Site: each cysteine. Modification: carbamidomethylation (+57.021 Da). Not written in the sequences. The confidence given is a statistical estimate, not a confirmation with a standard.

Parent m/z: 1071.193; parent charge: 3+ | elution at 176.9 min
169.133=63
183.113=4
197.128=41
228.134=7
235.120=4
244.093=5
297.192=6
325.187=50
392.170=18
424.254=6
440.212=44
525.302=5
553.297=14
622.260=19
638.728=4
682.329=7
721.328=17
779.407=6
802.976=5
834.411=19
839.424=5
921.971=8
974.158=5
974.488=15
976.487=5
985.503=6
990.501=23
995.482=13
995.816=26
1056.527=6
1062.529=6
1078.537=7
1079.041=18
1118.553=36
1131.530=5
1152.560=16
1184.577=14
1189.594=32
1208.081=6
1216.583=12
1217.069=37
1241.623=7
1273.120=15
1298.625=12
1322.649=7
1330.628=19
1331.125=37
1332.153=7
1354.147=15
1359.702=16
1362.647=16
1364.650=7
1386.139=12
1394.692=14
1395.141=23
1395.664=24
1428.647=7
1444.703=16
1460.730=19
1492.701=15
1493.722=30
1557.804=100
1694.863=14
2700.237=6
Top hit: AGVPVQDIEM(ox)WQFHPTGIAGAGVLVTEGCR
P(correct): 0.99
Modifications: oxidation on M10
Chemical formula: C141H219N39O43S2
Monoisotopic mass: 3210.5590 Da
Bond coverage: 18 of 29
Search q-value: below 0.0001
Precursor neutral mass: 3210.557 Da
Ion assignments:
y16: 1557.80
VP-CO internal: 169.13
b4: 325.19
PVQD internal: 440.21
VP internal: 197.13
y24²⁺ iso1: 1331.13
y11: 1118.55
y12: 1189.59
y27³⁺ iso1: 995.82
y9: 990.50
y24²⁺: 1330.63
y5: 622.26
y7: 834.41
y3: 392.17
y6: 721.33
y14: 1359.70
y23²⁺: 1273.12
PVQDI internal: 553.30
y22-CH4SO²⁺: 1184.58
y17: 1694.86
y27³⁺: 995.48
y25-NH3²⁺: 1386.14
y22²⁺: 1216.58
y24-CH4SO²⁺: 1298.63
b3: 228.13
y20²⁺: 1078.54
a4: 297.19
y16²⁺: 779.41
b5: 424.25
y19²⁺: 985.50
QD internal: 244.09
y19-H2O²⁺: 976.49
b22-NH3²⁺: 1131.53
y17-NH3²⁺: 839.42
HP internal: 235.12

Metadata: The sample comes from Pseudomonas aeruginosa PAO1. Sample details: material: cells; medium: M9 minimal medium; time: 16 h (mid-log phase). Digestion was done with trypsin. Instrument for these spectra: Q Exactive.